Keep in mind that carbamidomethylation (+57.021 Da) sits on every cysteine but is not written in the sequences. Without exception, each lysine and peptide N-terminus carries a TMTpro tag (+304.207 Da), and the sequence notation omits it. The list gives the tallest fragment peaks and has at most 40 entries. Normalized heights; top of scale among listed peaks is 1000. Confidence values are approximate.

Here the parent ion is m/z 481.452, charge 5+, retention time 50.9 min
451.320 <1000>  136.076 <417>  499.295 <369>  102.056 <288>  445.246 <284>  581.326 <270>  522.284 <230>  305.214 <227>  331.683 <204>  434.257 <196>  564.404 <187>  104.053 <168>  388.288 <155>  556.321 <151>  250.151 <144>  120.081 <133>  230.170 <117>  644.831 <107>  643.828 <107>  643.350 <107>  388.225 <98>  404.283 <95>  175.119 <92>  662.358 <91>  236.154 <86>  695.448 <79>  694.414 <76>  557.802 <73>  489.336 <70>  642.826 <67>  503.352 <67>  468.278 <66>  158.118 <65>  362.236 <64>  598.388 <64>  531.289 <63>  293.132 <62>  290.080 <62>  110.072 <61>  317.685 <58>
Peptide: GHYLNATAGTCEEMIK
Match probability: 50%
Other possibilities: GHYLNATAGTCEEMLK, probability 50%
Measured neutral mass: 2402.224 Da
Peak assignments for the leading candidate: 102.06: immonium E | 104.05: immonium M | 110.07: immonium H | 136.08: immonium Y | 250.15: b2^2+ | 290.08: CE internal | 305.21: cleaved tag | 331.68: b3^2+ | 362.24: b1 | 388.23: b4^2+ | 445.25: b5^2+ | 451.32: y1 | 499.30: b2 | 522.28: b7-H2O^2+ | 531.29: b7^2+ | 557.80: b8-H2O^2+ | 564.40: y2 | 662.36: b3 | 695.45: y3

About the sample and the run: The biological source of the sample is Arabidopsis thaliana. Sample conditions: material: seedlings; medium: MS solid medium. Cleaved with trypsin. How were the spectra acquired? On Q Exactive HF, using HCD.